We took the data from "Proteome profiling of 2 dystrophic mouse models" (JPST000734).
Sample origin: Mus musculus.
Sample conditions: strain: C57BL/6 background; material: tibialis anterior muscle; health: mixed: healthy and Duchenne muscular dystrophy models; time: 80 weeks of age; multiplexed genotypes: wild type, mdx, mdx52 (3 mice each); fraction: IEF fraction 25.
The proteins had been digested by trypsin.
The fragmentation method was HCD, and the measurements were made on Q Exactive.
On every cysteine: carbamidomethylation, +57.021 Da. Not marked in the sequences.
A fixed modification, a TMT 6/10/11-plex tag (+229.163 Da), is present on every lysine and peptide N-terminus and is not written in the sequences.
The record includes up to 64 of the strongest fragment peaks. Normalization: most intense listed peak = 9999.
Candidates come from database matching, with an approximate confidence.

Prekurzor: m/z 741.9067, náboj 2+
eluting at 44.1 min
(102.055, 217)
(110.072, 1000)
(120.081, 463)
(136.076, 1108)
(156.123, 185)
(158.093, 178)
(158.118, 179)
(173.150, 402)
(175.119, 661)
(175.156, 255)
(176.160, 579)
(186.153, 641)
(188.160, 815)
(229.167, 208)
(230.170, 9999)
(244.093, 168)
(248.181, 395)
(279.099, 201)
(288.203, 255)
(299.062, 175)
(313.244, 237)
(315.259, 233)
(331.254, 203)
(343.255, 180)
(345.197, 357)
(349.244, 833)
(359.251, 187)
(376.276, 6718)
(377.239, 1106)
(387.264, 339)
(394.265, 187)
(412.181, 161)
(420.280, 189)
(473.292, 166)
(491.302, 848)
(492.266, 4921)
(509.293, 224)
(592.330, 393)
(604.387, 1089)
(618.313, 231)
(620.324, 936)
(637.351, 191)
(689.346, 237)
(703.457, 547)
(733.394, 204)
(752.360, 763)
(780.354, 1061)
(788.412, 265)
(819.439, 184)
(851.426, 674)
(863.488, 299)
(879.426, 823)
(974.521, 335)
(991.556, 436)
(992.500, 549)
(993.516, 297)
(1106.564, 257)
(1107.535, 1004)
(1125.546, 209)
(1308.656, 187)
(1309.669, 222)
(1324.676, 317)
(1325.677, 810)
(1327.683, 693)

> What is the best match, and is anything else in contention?
FDQCVLDK
Reliability: very strong

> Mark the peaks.
  230.170 cleaved tag
  376.276 y1
  492.266 b2
  377.239 b1
  604.387 y3
  780.354 b4
  1107.535 b7
  620.324 b3
  491.302 y2
  349.244 a1
  879.426 b5
  752.360 a4
  851.426 a5
  992.500 b6
  703.457 y4
  120.081 immonium F
  592.330 a3
  974.521 y6-NH3
  863.488 y5
  1106.564 y7
  733.394 p-NH3++
  359.251 y1-NH3
  244.093 int DQ
  473.292 y2-H2O

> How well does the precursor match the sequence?
The m/z calculates to 741.9050, so the error is +2.3 ppm.

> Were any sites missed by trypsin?
No.